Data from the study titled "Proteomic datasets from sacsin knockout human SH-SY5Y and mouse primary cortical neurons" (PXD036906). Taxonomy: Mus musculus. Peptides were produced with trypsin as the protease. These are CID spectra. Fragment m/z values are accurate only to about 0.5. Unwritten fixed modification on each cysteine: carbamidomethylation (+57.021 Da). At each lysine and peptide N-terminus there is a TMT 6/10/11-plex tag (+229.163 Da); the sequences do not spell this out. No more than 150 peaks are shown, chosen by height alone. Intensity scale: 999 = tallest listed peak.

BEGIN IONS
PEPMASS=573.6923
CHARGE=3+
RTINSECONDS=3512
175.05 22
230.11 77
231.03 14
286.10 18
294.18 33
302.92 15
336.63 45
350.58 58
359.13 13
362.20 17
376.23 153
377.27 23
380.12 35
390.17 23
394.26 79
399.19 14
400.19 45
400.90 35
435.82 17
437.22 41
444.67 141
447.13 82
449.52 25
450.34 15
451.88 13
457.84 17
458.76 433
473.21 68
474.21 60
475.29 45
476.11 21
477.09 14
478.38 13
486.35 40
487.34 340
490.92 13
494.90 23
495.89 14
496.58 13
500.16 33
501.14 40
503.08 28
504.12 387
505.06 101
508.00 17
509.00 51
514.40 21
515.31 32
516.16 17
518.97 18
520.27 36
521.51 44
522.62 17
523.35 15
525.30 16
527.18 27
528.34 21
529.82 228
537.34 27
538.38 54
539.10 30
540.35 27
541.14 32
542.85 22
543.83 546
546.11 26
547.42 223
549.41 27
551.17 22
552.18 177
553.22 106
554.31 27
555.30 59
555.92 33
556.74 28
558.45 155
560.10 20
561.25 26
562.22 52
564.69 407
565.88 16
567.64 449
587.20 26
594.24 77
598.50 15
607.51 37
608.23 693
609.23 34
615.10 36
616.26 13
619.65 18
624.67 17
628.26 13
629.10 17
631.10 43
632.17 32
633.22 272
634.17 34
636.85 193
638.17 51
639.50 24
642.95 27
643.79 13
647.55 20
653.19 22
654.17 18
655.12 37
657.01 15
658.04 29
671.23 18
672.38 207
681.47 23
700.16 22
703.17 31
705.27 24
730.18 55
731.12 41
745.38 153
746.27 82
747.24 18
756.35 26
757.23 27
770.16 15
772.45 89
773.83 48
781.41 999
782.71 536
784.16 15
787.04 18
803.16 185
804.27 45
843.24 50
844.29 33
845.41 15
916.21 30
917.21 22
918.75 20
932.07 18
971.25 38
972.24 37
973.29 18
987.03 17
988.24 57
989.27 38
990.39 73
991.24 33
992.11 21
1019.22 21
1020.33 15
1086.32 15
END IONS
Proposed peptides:
#1 KLSEGLEGAK [0.99]
Mods: only the fixed ones | Molecular formula: C68[13C]12H138N15[15N]3O22 | Monoisotopic mass: 1718.0547 Da | Mass error: +0.2 ppm | Protein: Nondiscriminating glutamyl-tRNA synthetase EARS2, mitochondrial (Ears2, Q9CXJ1) | Protein positions: 471-480 | Organism: Mus musculus | Neutral mass: 1718.055 Da
Annotation: 376.23 y1, 377.27 y1 iso1, 447.13 y2, 458.76 b4^2, 487.34 b5^2, 504.12 y3, 505.06 y3 iso1, 543.83 b6^2, 567.64 precursor-18^3, 587.20 b1, 608.23 b7^2, 633.22 y4, 634.17 y4 iso1, 636.85 b8^2, 672.38 a2 or b9^2